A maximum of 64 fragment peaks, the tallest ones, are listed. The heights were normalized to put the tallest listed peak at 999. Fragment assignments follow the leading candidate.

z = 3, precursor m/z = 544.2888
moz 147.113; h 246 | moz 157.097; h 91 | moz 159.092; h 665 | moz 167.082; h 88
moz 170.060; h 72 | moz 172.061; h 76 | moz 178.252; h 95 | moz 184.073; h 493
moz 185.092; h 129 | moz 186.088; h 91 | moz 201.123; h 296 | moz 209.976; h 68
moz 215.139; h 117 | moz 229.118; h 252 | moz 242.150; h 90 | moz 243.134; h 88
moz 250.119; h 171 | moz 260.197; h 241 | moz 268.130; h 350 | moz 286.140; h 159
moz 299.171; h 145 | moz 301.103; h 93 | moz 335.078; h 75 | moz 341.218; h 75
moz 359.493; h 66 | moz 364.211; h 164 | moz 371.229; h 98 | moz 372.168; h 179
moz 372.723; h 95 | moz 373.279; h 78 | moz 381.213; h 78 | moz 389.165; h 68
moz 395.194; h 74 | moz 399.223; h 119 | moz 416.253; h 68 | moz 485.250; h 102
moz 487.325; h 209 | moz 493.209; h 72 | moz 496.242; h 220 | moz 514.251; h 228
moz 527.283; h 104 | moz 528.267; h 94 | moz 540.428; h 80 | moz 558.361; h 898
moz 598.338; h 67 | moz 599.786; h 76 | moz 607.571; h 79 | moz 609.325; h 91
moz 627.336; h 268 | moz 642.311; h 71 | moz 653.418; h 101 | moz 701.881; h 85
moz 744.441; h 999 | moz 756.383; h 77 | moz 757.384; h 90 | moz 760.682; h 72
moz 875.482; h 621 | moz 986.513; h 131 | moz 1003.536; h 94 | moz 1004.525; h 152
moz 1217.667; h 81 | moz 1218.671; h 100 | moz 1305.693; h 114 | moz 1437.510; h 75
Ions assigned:
| m/z | ion |
|---|---|
| 147.113 | y1 |
| 157.097 | internal-PS-CO |
| 159.092 | imm(W) |
| 167.082 | internal-PS-H2O |
| 185.092 | internal-PS |
| 186.088 | internal-AN |
| 201.123 | a2 |
| 215.139 | internal-TL |
| 229.118 | b2 |
| 243.134 | internal-LQ[Deamidated] |
| 260.197 | y2 |
| 268.130 | internal-PST-H2O |
| 286.140 | internal-PST |
| 299.171 | internal-ANI |
| 341.218 | internal-NIL |
| 364.211 | y6-NH3++ |
| 372.168 | internal-WAN |
| 372.723 | y6++ |
| 373.279 | y3 |
| 389.165 | internal-MWA |
| 395.194 | b4-H2O |
| 399.223 | internal-PSTL |
| 485.250 | internal-WANI |
| 487.325 | y4 |
| 496.242 | b5-H2O |
| 514.251 | b5 |
| 528.267 | internal-PSTLQ[Deamidated] |
| 558.361 | y5 |
| 609.325 | b6-H2O |
| 627.336 | b6 |
| 701.881 | y12++ |
| 744.441 | y6 |
| 756.383 | b7 |
| 875.482 | y7 |
| 1004.525 | y8 |
| 1305.693 | y11 |
Matches:
#1 IDPSTLQ[Deamidated]MWANILK, 99%
Mods: deamidation on Q7
Molecular formula: C74H119N17O22S
Mass error: +0.6 ppm
Backbone bonds with an ion: 11 of 13
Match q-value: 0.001
Protein match: UDP-N-acetylglucosamine--peptide N-acetylglucosaminyltransferase 110 kDa subunit (OGT, O15294)
Residues the ladder does not order: I1-D2, S4-T5

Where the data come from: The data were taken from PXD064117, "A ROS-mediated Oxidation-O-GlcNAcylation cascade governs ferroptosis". Sample origin: Homo sapiens. Experimental condition: material: gel band of OGT protein; extract: SDS-PAGE in-gel trypsin digest. For digestion, trypsin was used. Note that the data were acquired on Orbitrap Fusion Lumos with HCD fragmentation.